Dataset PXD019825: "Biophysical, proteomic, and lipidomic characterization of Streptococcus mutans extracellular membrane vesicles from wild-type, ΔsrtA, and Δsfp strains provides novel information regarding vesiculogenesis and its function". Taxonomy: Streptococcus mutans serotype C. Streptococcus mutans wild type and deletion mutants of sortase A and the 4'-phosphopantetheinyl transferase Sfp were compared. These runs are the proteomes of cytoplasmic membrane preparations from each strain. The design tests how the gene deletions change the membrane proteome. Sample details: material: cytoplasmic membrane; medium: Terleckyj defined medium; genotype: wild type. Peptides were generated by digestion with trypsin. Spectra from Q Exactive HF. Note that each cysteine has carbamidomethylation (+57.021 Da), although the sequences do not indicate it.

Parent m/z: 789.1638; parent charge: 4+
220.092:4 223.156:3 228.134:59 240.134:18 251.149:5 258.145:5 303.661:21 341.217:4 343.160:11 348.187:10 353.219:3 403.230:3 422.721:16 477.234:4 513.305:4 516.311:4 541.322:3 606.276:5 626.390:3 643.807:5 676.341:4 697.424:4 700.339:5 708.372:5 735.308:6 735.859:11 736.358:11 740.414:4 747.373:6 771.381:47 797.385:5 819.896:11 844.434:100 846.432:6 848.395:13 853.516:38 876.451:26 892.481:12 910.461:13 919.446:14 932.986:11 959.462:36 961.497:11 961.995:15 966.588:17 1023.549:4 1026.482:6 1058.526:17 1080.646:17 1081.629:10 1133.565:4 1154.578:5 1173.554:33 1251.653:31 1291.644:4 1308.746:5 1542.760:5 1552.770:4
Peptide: HLEFFNTHPYIAAPILGVTLALEEEKSN
How sure: very high
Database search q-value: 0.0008; Protein: PTS mannose/fructose/sorbose transporter family subunit IID (IGS65_009085, A0AAX1K2R3); Residues: 61-88; Neutral mass: 3152.626 Da; Cleavage: one end was not made by the enzyme
Interpreted peaks:
771.38  b13++
876.45  b15++
240.13  int(AAP)
962.00  b17++ isotope
919.45  y8
848.40  y7
932.99  b16++
736.36  b12++ isotope
735.86  b12++
961.50  b17++
819.90  b14++
348.19  y3
735.31  y6
1026.48  b8
700.34  b11++
258.15  int(GVT)
251.15  b2
606.28  y5
643.81  b10++
477.23  y4
220.09  y2
1133.57  y10
223.16  a2
353.22  int(IAAP)